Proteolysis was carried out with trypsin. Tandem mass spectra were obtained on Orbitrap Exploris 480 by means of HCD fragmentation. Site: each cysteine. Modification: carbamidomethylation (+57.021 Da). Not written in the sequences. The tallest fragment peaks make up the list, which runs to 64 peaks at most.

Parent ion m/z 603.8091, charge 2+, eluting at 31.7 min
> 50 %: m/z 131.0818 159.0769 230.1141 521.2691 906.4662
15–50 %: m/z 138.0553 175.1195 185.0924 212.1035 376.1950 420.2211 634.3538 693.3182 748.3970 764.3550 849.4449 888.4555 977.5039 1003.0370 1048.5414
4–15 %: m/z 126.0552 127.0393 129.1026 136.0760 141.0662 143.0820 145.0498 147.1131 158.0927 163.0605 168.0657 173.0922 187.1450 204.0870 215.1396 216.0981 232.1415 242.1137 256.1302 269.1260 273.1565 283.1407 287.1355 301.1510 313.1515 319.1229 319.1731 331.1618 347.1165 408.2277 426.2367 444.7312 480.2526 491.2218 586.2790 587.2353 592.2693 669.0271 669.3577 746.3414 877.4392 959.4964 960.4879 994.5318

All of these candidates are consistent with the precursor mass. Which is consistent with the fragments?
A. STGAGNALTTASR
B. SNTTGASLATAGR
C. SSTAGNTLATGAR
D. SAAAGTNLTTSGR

Option D: SAAAGTNLTTSGR. How many b and y ions does each candidate match? 1 for A, 2 for B, 1 for C and 14 for D.

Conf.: very strong
Fragment ions: 159.0769 -> b2, 906.4662 -> y9, 230.1141 -> b3, 131.0818 -> a2, 521.2691 -> y5, 977.5039 -> y10, 175.1195 -> y1, 748.3970 -> y7, 849.4449 -> y8, 634.3538 -> y6, 1048.5414 -> y11, 420.2211 -> y4, 212.1035 -> b3-H2O, 143.0820 -> int AA, 301.1510 -> b4, 319.1731 -> y3, 444.7312 -> y9-H2O++, 959.4964 -> y10-H2O, 158.0927 -> y1-NH3, 141.0662 -> b2-H2O, 283.1407 -> b4-H2O, 480.2526 -> y10-H2O++, 232.1415 -> y2, 273.1565 -> a4, 187.1450 -> int LT-CO, 216.0981 -> int TN, 215.1396 -> int LT
Likely co-fragmented peptide: GTATLATTDGSGR (2+, m/z 604.30): 331.1618 -> b4, 376.1950 -> y4, 491.2218 -> y5, 592.2693 -> y6, 693.3182 -> y7, 764.3550 -> y8, 877.4392 -> y9